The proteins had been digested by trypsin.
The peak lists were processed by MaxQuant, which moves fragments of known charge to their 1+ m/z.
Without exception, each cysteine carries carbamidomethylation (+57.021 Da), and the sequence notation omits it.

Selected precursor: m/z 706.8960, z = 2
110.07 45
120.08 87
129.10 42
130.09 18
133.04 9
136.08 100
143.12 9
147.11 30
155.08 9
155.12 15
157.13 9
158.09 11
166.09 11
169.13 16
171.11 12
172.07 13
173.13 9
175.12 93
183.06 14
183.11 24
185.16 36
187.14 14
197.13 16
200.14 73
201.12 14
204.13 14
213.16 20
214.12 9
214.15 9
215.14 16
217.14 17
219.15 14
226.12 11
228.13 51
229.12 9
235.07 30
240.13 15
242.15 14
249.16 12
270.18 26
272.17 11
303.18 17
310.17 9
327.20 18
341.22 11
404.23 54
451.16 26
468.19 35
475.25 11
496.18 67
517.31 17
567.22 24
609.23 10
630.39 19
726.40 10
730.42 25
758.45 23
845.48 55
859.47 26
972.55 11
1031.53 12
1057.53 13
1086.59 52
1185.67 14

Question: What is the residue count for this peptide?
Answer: It has 12 residues.

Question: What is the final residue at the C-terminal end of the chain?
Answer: Arginine, symbol R.

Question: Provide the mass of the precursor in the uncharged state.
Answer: With 1.00728 as the proton mass, (m/z − 1.00728) × 2 = 1411.777 Da.

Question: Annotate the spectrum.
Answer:
y1 +R 175.12
y2 +Q 303.18
y6 730.42
y7 +E 859.47
y8 +L 972.55
y9 +N 1086.59
y10 +V 1185.67
b2 +NL 228.13
b3 +V 327.20
y1-NH3 158.09
b3-NH3 310.17
a2 200.14
internal LNI 341.22

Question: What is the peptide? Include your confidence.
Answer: NLVNLESLNIQR [0.99]

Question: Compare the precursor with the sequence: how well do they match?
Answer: By calculation the m/z is 706.8964, which means an error of -0.6 ppm.

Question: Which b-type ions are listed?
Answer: b2 and b3.

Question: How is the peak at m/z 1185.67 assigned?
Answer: The ion y10 gives the peak at m/z 1185.67; it corresponds to the last 10 residues (VNLESLNIQR), charge 1+.

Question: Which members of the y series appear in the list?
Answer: y1, y2, y6, y7, y8, y9 and y10.